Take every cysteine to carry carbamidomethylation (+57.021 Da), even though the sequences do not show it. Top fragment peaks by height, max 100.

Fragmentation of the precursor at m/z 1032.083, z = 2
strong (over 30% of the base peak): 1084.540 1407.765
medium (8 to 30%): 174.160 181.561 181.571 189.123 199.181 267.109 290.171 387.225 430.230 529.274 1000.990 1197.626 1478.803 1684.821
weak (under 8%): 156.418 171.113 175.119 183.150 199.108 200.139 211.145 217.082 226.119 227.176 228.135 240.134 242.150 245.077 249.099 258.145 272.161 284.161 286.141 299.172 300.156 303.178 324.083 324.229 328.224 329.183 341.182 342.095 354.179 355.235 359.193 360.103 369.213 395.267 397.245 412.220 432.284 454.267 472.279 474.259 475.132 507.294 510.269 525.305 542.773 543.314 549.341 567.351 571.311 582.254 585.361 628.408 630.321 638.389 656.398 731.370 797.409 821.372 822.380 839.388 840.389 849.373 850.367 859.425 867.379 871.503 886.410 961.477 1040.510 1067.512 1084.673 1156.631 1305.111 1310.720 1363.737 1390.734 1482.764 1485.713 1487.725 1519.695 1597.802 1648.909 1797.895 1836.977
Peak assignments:
internal-TP-CO: 171.113
y1: 175.119
internal-PL-CO: 183.150
internal-TP: 199.108
a2: 199.181
internal-PL: 211.145
internal-PQ: 226.119
b2: 227.176
internal-SK[Acetyl]-H2O: 240.134
internal-K[Acetyl]A: 242.150
internal-SK[Acetyl]: 258.145
internal-TTP: 300.156
y2: 303.178
internal-PLL: 324.229
b3: 328.224
internal-SK[Acetyl]A: 329.183
internal-TSK[Acetyl]-H2O: 341.182
internal-PQQ: 354.179
internal-TSK[Acetyl]: 359.193
internal-APLL: 395.267
b4-H2O: 397.245
internal-TSK[Acetyl]A: 430.230
internal-ITSK[Acetyl]: 472.279
y4: 529.274
y9 2+: 542.773
internal-PLLPQ: 549.341
b5-H2O: 567.351
b5: 585.361
a6: 628.408
y5: 630.321
b6-H2O: 638.389
b6: 656.398
y6: 731.370
y7: 859.425
y9-NH3: 1067.512
y9: 1084.540
y10: 1197.626
y11: 1310.720
y12-NH3: 1390.734
y12: 1407.765
y13: 1478.803
y14: 1648.909
y16: 1836.977
Sequences that fit: {"IITSK[Acetyl]APLLPQQTTPEQR": "near certain"}
Modified residues: acetylation on K5; Chemical formula: C91H155N25O29; Calculated mass: 2062.1423 Da; Intensity explained: 60%; Measured neutral mass: 2062.151 Da; Stretches of unproven order: P10-Q11, P15-E16

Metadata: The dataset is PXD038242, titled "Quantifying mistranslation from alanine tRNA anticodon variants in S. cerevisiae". Sample species: Saccharomyces cerevisiae. The sample: material: cells; medium: medium lacking leucine and uracil. Proteins were subjected to digestion with trypsin. Fragmentation by HCD; spectra measured on Orbitrap Eclipse.